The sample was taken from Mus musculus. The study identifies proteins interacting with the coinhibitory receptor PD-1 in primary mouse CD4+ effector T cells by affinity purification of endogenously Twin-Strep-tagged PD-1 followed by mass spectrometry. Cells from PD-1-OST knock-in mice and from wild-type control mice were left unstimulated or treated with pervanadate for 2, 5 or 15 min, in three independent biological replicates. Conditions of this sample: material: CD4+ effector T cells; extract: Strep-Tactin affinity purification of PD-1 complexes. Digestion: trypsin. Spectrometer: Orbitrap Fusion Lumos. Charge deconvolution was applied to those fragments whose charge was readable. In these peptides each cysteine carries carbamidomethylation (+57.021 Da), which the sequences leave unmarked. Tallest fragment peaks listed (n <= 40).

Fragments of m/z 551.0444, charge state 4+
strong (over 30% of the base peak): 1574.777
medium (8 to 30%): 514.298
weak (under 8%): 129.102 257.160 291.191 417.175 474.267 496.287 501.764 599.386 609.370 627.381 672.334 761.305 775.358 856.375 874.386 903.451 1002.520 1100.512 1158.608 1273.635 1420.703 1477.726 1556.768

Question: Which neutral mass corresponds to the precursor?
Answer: 2200.148 Da. Working: subtract the proton mass 1.00728 from the m/z, then multiply by 4.

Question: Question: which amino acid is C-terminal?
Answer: R, arginine.

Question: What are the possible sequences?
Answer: AKVNTIPGFDGVVKDADEAVR, probability 0.99

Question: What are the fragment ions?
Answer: {"257.160": "y2-NH3", "417.175": "int PGFD", "474.267": "y4", "496.287": "b5-H2O", "501.764": "y9++", "514.298": "b5", "599.386": "a6", "609.370": "b6-H2O", "627.381": "b6", "775.358": "y7", "903.451": "y8", "1002.520": "y9", "1158.608": "y11", "1273.635": "y12", "1420.703": "y13", "1477.726": "y14", "1556.768": "y15-H2O", "1574.777": "y15"}

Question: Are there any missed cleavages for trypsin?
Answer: Missed sites: 2, after K2 and K14.